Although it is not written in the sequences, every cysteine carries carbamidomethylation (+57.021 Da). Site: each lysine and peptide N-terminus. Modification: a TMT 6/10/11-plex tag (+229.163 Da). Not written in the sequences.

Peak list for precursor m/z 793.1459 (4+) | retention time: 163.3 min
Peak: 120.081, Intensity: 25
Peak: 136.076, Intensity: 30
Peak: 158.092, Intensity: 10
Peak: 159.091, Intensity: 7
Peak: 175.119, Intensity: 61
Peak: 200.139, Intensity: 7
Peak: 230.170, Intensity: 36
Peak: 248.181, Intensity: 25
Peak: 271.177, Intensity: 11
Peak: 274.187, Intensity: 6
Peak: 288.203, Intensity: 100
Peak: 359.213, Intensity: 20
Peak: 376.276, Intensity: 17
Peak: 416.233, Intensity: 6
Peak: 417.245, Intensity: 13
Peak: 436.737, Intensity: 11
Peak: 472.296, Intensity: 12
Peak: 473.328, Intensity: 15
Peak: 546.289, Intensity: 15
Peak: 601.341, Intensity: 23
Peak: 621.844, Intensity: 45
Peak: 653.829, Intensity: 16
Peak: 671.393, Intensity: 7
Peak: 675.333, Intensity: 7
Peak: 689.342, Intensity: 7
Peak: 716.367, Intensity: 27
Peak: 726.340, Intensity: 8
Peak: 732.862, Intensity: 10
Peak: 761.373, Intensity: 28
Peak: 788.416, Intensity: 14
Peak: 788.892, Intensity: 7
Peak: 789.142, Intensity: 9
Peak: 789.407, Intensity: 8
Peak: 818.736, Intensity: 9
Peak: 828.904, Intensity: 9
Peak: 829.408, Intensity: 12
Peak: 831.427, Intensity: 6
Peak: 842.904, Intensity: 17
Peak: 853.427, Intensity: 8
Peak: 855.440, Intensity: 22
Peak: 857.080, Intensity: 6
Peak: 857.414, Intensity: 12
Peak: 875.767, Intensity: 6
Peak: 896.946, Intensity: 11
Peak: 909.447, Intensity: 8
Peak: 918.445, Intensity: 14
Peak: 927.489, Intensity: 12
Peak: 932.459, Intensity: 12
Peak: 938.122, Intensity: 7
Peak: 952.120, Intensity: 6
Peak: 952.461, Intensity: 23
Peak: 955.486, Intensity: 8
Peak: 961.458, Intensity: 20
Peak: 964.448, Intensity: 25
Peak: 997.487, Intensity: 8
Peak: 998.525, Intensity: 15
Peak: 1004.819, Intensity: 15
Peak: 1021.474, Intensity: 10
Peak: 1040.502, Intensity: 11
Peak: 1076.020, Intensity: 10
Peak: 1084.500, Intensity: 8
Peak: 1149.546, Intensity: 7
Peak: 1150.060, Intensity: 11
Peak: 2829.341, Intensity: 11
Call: ELEDRFASEASGYQDNIARLEEEIR
Match probability: 99%
Mods: only the fixed ones
Backbone bonds with an ion: 20 of 24
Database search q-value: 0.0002
Source protein: Desmin (DES, P17661)
Residues: 351-375
Organism: Homo sapiens
Measured neutral mass: 3168.554 Da
Residues the ladder does not order: S8-E9, Q14-D15, I17-R19
Labelled peaks:
Peak: 120.081, Intensity: 25 = immonium F
Peak: 136.076, Intensity: 30 = immonium Y
Peak: 158.092, Intensity: 10 = y1-NH3
Peak: 159.091, Intensity: 7 = ?
Peak: 175.119, Intensity: 61 = y1
Peak: 200.139, Intensity: 7 = ?
Peak: 230.170, Intensity: 36 = cleaved tag
Peak: 248.181, Intensity: 25 = ?
Peak: 271.177, Intensity: 11 = y2-NH3
Peak: 274.187, Intensity: 6 = ?
Peak: 288.203, Intensity: 100 = y2
Peak: 359.213, Intensity: 20 = b1
Peak: 376.276, Intensity: 17 = ?
Peak: 416.233, Intensity: 6 = ?
Peak: 417.245, Intensity: 13 = y3
Peak: 436.737, Intensity: 11 = b5²⁺
Peak: 472.296, Intensity: 12 = b2
Peak: 473.328, Intensity: 15 = ?
Peak: 546.289, Intensity: 15 = y4
Peak: 601.341, Intensity: 23 = b3
Peak: 621.844, Intensity: 45 = y10²⁺
Peak: 653.829, Intensity: 16 = b9²⁺
Peak: 671.393, Intensity: 7 = ?
Peak: 675.333, Intensity: 7 = y5
Peak: 689.342, Intensity: 7 = b10²⁺
Peak: 716.367, Intensity: 27 = b4
Peak: 726.340, Intensity: 8 = ?
Peak: 732.862, Intensity: 10 = b11²⁺
Peak: 761.373, Intensity: 28 = b12²⁺
Peak: 788.416, Intensity: 14 = y6
Peak: 788.892, Intensity: 7 = precursor-NH3⁴⁺
Peak: 789.142, Intensity: 9 = precursor-NH3⁴⁺ isotope
Peak: 789.407, Intensity: 8 = ?
Peak: 818.736, Intensity: 9 = y21³⁺
Peak: 828.904, Intensity: 9 = ?
Peak: 829.408, Intensity: 12 = ?
Peak: 831.427, Intensity: 6 = ?
Peak: 842.904, Intensity: 17 = b13²⁺
Peak: 853.427, Intensity: 8 = y14²⁺
Peak: 855.440, Intensity: 22 = b5-NH3
Peak: 857.080, Intensity: 6 = y22³⁺
Peak: 857.414, Intensity: 12 = y22³⁺ isotope
Peak: 875.767, Intensity: 6 = ?
Peak: 896.946, Intensity: 11 = y15²⁺
Peak: 909.447, Intensity: 8 = ?
Peak: 918.445, Intensity: 14 = b22³⁺
Peak: 927.489, Intensity: 12 = y7-NH3
Peak: 932.459, Intensity: 12 = y16²⁺
Peak: 938.122, Intensity: 7 = ?
Peak: 952.120, Intensity: 6 = ?
Peak: 952.461, Intensity: 23 = ?
Peak: 955.486, Intensity: 8 = ?
Peak: 961.458, Intensity: 20 = b23³⁺
Peak: 964.448, Intensity: 25 = b15²⁺
Peak: 997.487, Intensity: 8 = ?
Peak: 998.525, Intensity: 15 = y8-NH3
Peak: 1004.819, Intensity: 15 = ?
Peak: 1021.474, Intensity: 10 = b16²⁺
Peak: 1040.502, Intensity: 11 = y18²⁺
Peak: 1076.020, Intensity: 10 = y19²⁺
Peak: 1084.500, Intensity: 8 = ?
Peak: 1149.546, Intensity: 7 = y20²⁺
Peak: 1150.060, Intensity: 11 = ?
Peak: 2829.341, Intensity: 11 = ?

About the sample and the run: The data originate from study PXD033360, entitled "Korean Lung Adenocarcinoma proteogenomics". The sample analysed here came from Homo sapiens. Conditions of this sample: material: lung tissue; clinical group: never-smoker lung adenocarcinoma without EGFR or ALK alteration; extract: tryptic peptides, high-pH reversed-phase fraction, global proteome; fraction: 9. Proteins were proteolysed with trypsin. Run on Q Exactive, fragmented with HCD.